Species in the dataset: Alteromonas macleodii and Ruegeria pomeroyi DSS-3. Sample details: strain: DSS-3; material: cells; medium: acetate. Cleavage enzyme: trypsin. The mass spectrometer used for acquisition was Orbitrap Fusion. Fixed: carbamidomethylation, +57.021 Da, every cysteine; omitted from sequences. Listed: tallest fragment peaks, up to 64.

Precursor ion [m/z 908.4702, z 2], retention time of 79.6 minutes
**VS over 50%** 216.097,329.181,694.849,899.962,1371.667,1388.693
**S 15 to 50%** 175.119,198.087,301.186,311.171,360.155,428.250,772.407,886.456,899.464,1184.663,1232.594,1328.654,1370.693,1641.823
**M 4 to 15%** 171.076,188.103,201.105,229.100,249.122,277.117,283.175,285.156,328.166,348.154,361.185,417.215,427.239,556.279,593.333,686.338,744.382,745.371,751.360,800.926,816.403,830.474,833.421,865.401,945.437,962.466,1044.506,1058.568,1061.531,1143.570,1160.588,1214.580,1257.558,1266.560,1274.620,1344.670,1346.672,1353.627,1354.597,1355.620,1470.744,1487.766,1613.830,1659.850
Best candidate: NTLVPMVVEQTSRGER (confidence 99%)
Mods: none
Molecular formula: C75H130N24O26S
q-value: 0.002
Species: Ruegeria pomeroyi
Precursor neutral mass: 1814.926 Da
Peptide ends: one end was not made by the enzyme
Residues whose order the peaks leave open: N1-T2, P5-V7, Q10-R13, G14-E15
Identified fragments:
y1 175.119
a2 188.103
b2-H2O 198.087
internal PM-CO 201.105
b2 216.097
internal PM 229.100
a3 301.186
b3-H2O 311.171
internal VPM 328.166
b3 329.181
y3 361.185
internal VPMV 427.239
b4 428.250
internal PMVVE 556.279
y12-NH3++ 686.338
y12++ 694.849
y13++ 744.382
y14++ 800.926
y7 833.421
p-H2O++ 899.464
p-NH3++ 899.962
y8-NH3 945.437
y8 962.466
y9-NH3 1044.506
y9 1061.531
y10-NH3 1143.570
y11-NH3 1274.620
y12-H2O 1370.693
y12-NH3 1371.667
y12 1388.693
y13-NH3 1470.744
y13 1487.766
a15 1613.830
b15 1641.823